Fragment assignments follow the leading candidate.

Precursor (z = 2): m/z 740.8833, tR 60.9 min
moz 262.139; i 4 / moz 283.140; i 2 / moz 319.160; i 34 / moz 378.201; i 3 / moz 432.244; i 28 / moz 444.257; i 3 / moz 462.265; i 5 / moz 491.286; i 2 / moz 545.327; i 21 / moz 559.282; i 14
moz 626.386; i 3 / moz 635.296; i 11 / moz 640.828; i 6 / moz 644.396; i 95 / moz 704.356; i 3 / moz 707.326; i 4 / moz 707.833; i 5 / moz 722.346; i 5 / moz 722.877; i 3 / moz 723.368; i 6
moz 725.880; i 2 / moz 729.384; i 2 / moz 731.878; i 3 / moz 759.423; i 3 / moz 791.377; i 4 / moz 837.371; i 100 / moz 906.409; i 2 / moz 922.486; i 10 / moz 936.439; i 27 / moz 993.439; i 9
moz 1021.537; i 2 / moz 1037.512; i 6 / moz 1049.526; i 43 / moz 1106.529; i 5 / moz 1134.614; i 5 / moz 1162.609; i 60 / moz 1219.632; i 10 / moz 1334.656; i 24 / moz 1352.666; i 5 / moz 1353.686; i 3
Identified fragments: y2 262.139, y3 319.160, y4 432.244, b4 444.257, y5 545.327, b5 559.282, y6-H2O 626.386, y11++ 640.828, y6 644.396, b6 722.346, p-H2O++ 731.878, y7 759.423, b7 837.371, y8 922.486, b8 936.439, y9 1037.512, b9 1049.526, a10 1134.614, b10 1162.609, b11 1219.632, b12 1334.656
First choice: SISRDYDVLIGDK - 99%
Modified residues: none
Elemental formula: C64H105N17O23
Error: -3.3 ppm
Matched intensity: 86%
Bonds covered: 10 of 12
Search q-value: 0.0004
Measured neutral mass: 1479.752 Da
Stretches of unproven order: S1-I2, S3-R4

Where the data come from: Protease used: trypsin. MS2 spectra: CID, acquired on LTQ Orbitrap Velos.